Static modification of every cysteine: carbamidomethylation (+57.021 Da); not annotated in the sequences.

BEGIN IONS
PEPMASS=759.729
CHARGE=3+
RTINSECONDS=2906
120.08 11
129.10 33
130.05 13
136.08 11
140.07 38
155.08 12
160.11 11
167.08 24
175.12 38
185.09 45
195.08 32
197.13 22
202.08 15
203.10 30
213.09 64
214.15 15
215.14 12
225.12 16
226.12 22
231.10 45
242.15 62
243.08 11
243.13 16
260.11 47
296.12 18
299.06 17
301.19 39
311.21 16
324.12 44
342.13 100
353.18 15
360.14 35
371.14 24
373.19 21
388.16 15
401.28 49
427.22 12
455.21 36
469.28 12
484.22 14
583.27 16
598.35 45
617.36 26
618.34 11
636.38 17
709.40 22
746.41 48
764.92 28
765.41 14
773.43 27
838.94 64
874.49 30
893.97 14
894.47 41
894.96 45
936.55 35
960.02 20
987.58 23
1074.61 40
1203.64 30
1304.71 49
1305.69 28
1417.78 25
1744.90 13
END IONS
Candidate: ETELQMQLTESLKETDLLR - near certain
PTMs: none | Calculated mass: 2276.1570 Da | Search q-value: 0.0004 | Source protein: FK506-binding protein 15 (FKBP15, Q5T1M5) | Position in protein: 666-684 | Residues whose order the peaks leave open: E1-T2, L4-Q5, T15-D16
Peaks accounted for: 175.12 y1, 401.28 y3, 617.36 y5, 746.41 y6, 874.49 y7, 987.58 y8, 1074.61 y9, 1203.64 y10, 1304.71 y11, 1417.78 y12, 709.40 y12++, 773.43 y13++, 838.94 y14++, 231.10 b2, 360.14 b3, 764.92 y13-NH3++, 893.97 y15-H2O++, 894.47 y15-NH3++, 213.09 b2-H2O, 342.13 b3-H2O, 455.21 b4-H2O, 583.27 b5-H2O, 203.10 a2, 197.13 internal LT-H2O, 214.15 internal LQ-CO, 215.14 internal LT, 225.12 internal EL-H2O, 242.15 internal LQ, 243.13 internal EL, 260.11 internal QM, 373.19 internal LQM, 388.16 internal QMQ

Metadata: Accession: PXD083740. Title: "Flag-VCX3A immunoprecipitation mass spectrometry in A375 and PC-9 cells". The sample material stems from Homo sapiens. Sample conditions: material: nuclear extract; genotype: doxycycline-inducible 3xFlag-VCX3A; extract: anti-Flag immunoprecipitate. The digest was prepared with trypsin. Acquired on Q Exactive HF with HCD.